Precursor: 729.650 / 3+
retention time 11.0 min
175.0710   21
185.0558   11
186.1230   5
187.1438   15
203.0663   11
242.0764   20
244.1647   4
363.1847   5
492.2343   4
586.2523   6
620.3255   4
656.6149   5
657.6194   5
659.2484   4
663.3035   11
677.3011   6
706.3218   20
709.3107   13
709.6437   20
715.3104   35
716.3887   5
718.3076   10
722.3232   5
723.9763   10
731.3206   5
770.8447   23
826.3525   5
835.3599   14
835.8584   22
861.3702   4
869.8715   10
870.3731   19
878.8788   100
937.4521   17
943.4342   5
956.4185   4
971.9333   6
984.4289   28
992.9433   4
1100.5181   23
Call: DSGK(carb)SEESSHYSTEKESEK (0.50); else (carb)-DSGKSEESSHYSTEKESEK (0.50)
Too few site-determining ions to place the modification firmly.
Protein: Double-stranded RNA-specific adenosine deaminase (ADAR, P55265); Position in protein: 577-595; Protein's organism: Homo sapiens
Marked peaks under the best match: 175.0710 (a2); 185.0558 (b2-H2O); 203.0663 (b2); 242.0764 (b3-H2O); 363.1847 (y3); 492.2343 (y4); 620.3255 (y5); 706.3218 (y12 2+); 723.9763 (parent-NH3 3+); 770.8447 (y13 2+); 826.3525 (y14-H2O 2+); 835.3599 (y14 2+); 835.8584 (y14 2+ isotope); 869.8715 (y15-H2O 2+); 870.3731 (y15-NH3 2+); 878.8788 (y15 2+); 937.4521 (y8); 984.4289 (y17-NH3 2+); 992.9433 (y17 2+); 1100.5181 (y9)

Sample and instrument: Sample: Homo sapiens. Digestion: trypsin. The data were collected using HCD fragmentation.